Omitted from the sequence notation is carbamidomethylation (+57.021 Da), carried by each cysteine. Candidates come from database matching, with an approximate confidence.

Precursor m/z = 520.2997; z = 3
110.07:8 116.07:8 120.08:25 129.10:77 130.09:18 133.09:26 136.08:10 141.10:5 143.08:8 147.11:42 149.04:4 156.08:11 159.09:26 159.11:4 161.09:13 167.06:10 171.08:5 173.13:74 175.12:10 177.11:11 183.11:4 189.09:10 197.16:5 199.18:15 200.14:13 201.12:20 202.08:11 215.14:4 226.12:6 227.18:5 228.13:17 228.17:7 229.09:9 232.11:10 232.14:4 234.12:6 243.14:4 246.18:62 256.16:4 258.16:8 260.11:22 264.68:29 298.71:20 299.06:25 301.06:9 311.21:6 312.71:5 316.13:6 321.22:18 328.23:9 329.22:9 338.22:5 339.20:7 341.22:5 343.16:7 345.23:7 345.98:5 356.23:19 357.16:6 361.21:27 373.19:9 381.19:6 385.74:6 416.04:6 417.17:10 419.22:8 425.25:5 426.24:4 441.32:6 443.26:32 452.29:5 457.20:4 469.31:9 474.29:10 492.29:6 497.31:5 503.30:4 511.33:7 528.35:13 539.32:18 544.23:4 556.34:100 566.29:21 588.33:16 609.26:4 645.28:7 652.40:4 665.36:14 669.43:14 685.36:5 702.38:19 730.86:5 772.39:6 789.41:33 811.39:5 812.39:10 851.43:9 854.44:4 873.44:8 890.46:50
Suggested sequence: SLKNILTSNNIDVK - near certain
Precursor mass error: +3.0 ppm | Bonds covered: 12 of 13 | Species: Homo sapiens | Observed mass: 1557.877 Da
Fragment matches:
b5: 556.34
y1-H2O: 129.10
a2: 173.13
y2: 246.18
y8: 890.46
y1: 147.11
y7: 789.41
b4: 443.26
y3: 361.21
b2: 201.12
y6: 702.38
internal LKN: 356.23
y1-NH3: 130.09
b5-NH3: 539.32
internal NI: 228.13
y5: 588.33
internal IL-CO: 199.18
b6: 669.43
a5: 528.35
internal NI-CO: 200.14
internal TS-CO: 161.09
internal SN: 202.08
internal TS: 189.09
y4: 474.29
internal TSNN: 417.17
internal LKNI: 469.31
b3: 329.22
internal NN: 229.09
y8-NH3: 873.44
internal NID: 343.16
y2-H2O: 228.17
internal SNN: 316.13
b3-H2O: 311.21
b7^2: 385.74
y7-NH3: 772.39
b4-H2O: 425.25
internal NIL: 341.22
internal IL: 227.18
y6-NH3: 685.36
internal TS-H2O: 171.08
b6-NH3: 652.40
b2-H2O: 183.11
internal NNID: 457.20
internal LT: 215.14
internal KN: 243.14
b4-NH3: 426.24

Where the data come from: Species: Homo sapiens. Urine ultrafiltration separating proteins (retentate, digested) from endogenous peptides (filtrate); each fractionated into pooled fractions (3-5, 6, 7-9); LC-MS/MS on Q Exactive, duplicate injections. Conditions of this sample: material: urine; clinical group: healthy; extract: protein fraction (ultrafiltration retentate, digested); fraction: fraction 6; method: LC-MS/MS, Q Exactive. Ion dissociation was performed by HCD.